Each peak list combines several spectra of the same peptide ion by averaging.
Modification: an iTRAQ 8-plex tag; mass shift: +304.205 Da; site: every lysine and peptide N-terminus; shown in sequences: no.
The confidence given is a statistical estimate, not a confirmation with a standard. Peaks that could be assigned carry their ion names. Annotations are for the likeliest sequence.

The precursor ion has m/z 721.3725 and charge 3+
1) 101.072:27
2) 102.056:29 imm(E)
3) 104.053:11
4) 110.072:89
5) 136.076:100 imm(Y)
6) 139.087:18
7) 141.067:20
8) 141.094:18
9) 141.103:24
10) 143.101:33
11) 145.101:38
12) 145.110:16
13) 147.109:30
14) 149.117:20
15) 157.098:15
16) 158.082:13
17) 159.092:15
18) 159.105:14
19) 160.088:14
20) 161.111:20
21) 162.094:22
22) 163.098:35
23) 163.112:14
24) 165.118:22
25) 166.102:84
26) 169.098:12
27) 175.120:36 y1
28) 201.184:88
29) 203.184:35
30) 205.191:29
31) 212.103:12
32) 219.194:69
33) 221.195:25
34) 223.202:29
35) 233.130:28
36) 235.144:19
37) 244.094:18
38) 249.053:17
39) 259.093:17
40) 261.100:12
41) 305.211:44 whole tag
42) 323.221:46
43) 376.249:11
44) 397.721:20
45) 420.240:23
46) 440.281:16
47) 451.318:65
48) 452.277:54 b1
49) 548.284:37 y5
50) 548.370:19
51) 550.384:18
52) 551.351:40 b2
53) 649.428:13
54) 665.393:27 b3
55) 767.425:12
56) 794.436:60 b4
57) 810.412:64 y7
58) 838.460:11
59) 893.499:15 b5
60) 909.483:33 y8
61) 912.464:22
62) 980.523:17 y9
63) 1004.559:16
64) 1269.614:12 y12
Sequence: FVNEVDSSAVYVNASTR [99%]
Formula: C87[13C]7H148N25[15N]O32 | Explained intensity: 30% | Backbone bonds with an ion: 10 of 16 | Source protein: Gamma-glutamyl phosphate reductase (proA, P07004) | Protein positions: 355-371 | Protein's organism: Escherichia coli | Order taken from the database: D6-S8, Y11-V12, N13-T16

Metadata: Source species: Escherichia coli. Fragmentation = HCD.